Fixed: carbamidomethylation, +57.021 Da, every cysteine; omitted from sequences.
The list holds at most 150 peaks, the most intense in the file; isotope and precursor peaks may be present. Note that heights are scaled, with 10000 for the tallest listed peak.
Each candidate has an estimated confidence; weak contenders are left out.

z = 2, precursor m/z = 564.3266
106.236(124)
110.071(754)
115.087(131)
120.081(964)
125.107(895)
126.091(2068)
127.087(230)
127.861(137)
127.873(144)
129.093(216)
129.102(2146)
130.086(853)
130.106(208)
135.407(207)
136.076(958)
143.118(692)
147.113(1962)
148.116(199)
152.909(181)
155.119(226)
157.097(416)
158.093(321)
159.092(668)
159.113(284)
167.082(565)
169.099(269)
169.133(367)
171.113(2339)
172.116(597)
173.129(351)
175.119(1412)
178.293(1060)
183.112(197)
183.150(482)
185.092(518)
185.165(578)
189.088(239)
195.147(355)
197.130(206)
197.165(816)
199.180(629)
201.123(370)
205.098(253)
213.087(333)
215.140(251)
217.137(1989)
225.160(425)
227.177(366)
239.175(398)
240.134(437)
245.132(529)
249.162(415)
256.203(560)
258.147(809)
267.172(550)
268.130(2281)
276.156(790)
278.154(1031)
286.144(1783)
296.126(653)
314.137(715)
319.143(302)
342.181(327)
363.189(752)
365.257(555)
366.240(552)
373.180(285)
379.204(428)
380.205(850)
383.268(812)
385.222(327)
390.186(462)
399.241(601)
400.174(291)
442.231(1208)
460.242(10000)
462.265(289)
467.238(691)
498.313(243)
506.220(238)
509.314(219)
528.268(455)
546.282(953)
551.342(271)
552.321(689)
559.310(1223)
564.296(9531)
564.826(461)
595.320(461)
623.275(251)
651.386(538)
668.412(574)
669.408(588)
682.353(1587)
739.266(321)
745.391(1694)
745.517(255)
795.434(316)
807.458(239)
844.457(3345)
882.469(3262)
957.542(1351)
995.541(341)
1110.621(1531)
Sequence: [+42.0106]-KLVWVPSEK (confidence 0.90)
Monoisotopic mass: 1126.6386 Da | Mass error: +0.0 ppm | Explained intensity: 44% | Cleavages seen: 8 of 8 | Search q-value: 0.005 | Source protein: Myosin-11 (Myh11, O08638) | Neutral mass: 1126.639 Da | Order taken from the database: none
Annotation: 147.11 is y1 | 276.16 is y2 | 363.19 is y3 | 460.24 is y4 | 559.31 is y5 | 745.39 is y6 | 844.46 is y7 | 957.54 is y8 | 171.11 is b1 | 383.27 is b3 | 668.41 is b5 | 129.10 is y1-H2O | 130.09 is y1-NH3 | 258.15 is y2-H2O | 442.23 is y4-H2O | 267.17 is b2-NH3 | 365.26 is b3-H2O | 366.24 is b3-NH3 | 552.32 is b4-NH3 | 651.39 is b5-NH3 | 143.12 is a1 | 256.20 is a2 | 157.10 is PS-CO internal | 167.08 is PS-H2O internal | 169.13 is VP-CO internal | 185.09 is PS internal | 197.13 is VP internal | 296.13 is PSE-H2O internal | 314.14 is PSE internal | 385.22 is VWV internal | 399.24 is LVW internal | 159.09 is immonium W | 130.11 is y1-H2O isotope | 148.12 is y1 isotope | 172.12 is b1 isotope

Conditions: Species listed for the study: Homo sapiens and Mus musculus. Recorded for this sample: material: testis lysate; treatment: anti-WSB2 pull-down. The protease used was trypsin. Run on Orbitrap Fusion Lumos. Where isotope peaks gave a fragment's charge, it was converted to its singly charged m/z.